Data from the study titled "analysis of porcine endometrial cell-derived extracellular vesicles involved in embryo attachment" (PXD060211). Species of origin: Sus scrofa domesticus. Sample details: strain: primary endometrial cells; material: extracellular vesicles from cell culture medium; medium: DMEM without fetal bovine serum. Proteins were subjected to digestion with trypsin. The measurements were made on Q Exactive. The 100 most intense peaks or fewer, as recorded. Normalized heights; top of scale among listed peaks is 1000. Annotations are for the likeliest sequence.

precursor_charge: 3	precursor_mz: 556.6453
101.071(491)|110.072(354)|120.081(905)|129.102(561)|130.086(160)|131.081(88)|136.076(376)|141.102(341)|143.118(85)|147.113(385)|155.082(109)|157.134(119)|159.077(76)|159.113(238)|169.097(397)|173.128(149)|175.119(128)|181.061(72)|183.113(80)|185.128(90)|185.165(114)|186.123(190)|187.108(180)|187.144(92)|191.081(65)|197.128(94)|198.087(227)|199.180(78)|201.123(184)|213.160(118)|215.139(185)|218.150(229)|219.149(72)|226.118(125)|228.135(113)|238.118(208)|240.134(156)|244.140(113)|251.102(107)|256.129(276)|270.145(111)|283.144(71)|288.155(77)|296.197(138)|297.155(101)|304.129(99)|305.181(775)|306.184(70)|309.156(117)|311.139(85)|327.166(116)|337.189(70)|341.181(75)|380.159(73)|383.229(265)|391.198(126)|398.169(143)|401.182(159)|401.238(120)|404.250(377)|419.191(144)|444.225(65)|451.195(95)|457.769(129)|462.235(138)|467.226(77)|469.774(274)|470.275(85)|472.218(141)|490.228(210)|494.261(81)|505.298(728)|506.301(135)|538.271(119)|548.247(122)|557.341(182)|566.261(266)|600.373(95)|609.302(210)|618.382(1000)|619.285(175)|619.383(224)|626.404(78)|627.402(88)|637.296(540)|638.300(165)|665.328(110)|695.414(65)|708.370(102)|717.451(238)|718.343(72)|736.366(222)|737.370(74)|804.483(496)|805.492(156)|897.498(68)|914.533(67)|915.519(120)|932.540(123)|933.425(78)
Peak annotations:
147.113,y1
218.150,y2
305.181,y3
404.250,y4
505.298,y5
618.382,y6
717.451,y7
804.483,y8
932.540,y9
169.097,b2
240.134,b3
327.166,b4
490.228,b5
637.296,b6
736.366,b7
129.102,y1-H2O
130.086,y1-NH3
201.123,y2-NH3
288.155,y3-NH3
600.373,y6-H2O
914.533,y9-H2O
915.519,y9-NH3
457.769,y9-H2O++
309.156,b4-H2O
472.218,b5-H2O
619.285,b6-H2O
141.102,a2
462.235,a5
609.302,a6
708.370,a7
131.081,int AS-CO
159.077,int AS
159.113,int SV-CO
185.165,int VL-CO
187.108,int SV
187.144,int LT-CO
197.128,int LT-H2O
213.160,int VL
215.139,int LT
228.135,int VQ
238.118,int PAS-H2O
251.102,int SY
256.129,int PAS
283.144,int YF-CO
311.139,int YF
380.159,int SYF-H2O
398.169,int SYF
401.238,int SVLT
419.191,int PASY
566.261,int PASYF
665.328,int PASYFV
101.071,Q immonium
120.081,F immonium
136.076,Y immonium
306.184,y3 isotope
506.301,y5 isotope
619.383,y6 isotope
638.300,b6 isotope
737.370,b7 isotope
805.492,y8 isotope
Shortlist:
1. APASYFVQSVLTVSAK, probability 0.90
Modified residues: none; Calculated monoisotopic mass: 1666.8930 Da; Bond coverage: 14 of 15; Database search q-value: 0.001